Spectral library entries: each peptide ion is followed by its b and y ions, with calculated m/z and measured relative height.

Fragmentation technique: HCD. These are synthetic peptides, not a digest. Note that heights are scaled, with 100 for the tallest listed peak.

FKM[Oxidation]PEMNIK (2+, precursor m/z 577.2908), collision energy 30
147.113 ; intensité 11.0 [y1],
260.197 ; intensité 3.0 [y2],
276.171 ; intensité 57.0 [b2],
374.240 ; intensité 6.0 [y3],
423.206 ; intensité 22.0 [b3],
439.709 ; intensité 3.0 [y7^2],
447.696 ; intensité 1.0 [b7^2],
503.757 ; intensité 19.0 [y8^2],
505.280 ; intensité 10.0 [y4],
634.323 ; intensité 4.0 [y5],
731.376 ; intensité 100.0 [y6],
878.411 ; intensité 61.0 [y7],
894.385 ; intensité 3.0 [b7],
1006.506 ; intensité 1.0 [y8],
1007.469 ; intensité 4.0 [b8]

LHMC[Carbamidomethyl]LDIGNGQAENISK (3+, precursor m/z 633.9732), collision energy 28
147.113 ; intensité 7.0 [y1],
234.145 ; intensité 27.0 [y2],
251.150 ; intensité 20.0 [b2],
328.156 ; intensité 1.0 [b5^2],
347.229 ; intensité 6.0 [y3],
382.191 ; intensité 10.0 [b3],
385.670 ; intensité 16.0 [b6^2],
395.209 ; intensité 1.0 [y7^2],
423.719 ; intensité 2.0 [y8^2],
442.212 ; intensité 5.0 [b7^2],
461.272 ; intensité 13.0 [y4],
470.723 ; intensité 5.0 [b8^2],
527.744 ; intensité 3.0 [b9^2],
542.221 ; intensité 14.0 [b4],
556.255 ; intensité 16.0 [b10^2],
565.794 ; intensité 2.0 [y11^2],
590.314 ; intensité 27.0 [y5],
620.284 ; intensité 1.0 [b11^2],
655.305 ; intensité 16.0 [b5],
655.803 ; intensité 4.0 [b12^2],
661.352 ; intensité 78.0 [y6],
770.332 ; intensité 100.0 [b6],
789.410 ; intensité 13.0 [y7],
825.385 ; intensité 1.0 [y15^2],
833.887 ; intensité 1.0 [b15^2],
846.432 ; intensité 28.0 [y8],
883.416 ; intensité 33.0 [b7],
940.438 ; intensité 22.0 [b8],
960.474 ; intensité 12.0 [y9],
1017.496 ; intensité 19.0 [y10],
1054.481 ; intensité 7.0 [b9],
1111.502 ; intensité 5.0 [b10]

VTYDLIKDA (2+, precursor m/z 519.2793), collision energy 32
201.123 ; intensité 54.0 [b2],
205.082 ; intensité 9.0 [y2],
333.177 ; intensité 100.0 [y3],
364.187 ; intensité 4.0 [b3],
419.221 ; intensité 3.0 [y7^2],
446.261 ; intensité 30.0 [y4],
479.214 ; intensité 8.0 [b4],
559.345 ; intensité 25.0 [y5],
592.298 ; intensité 3.0 [b5],
674.372 ; intensité 41.0 [y6],
705.382 ; intensité 2.0 [b6],
837.435 ; intensité 48.0 [y7],
938.483 ; intensité 26.0 [y8]

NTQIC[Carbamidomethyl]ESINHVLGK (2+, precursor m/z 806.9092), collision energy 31
147.113 ; intensité 6.0 [y1],
204.134 ; intensité 40.0 [y2],
216.098 ; intensité 32.0 [b2],
317.218 ; intensité 39.0 [y3],
344.156 ; intensité 47.0 [b3],
416.287 ; intensité 15.0 [y4],
457.241 ; intensité 15.0 [b4],
553.346 ; intensité 14.0 [y5],
635.335 ; intensité 4.0 [y11^2],
667.389 ; intensité 20.0 [y6],
699.364 ; intensité 7.0 [y12^2],
749.888 ; intensité 5.0 [y13^2],
780.473 ; intensité 4.0 [y7],
867.505 ; intensité 29.0 [y8],
996.547 ; intensité 21.0 [y9],
1156.578 ; intensité 100.0 [y10],
1197.532 ; intensité 5.0 [b10],
1269.662 ; intensité 53.0 [y11],
1296.600 ; intensité 10.0 [b11]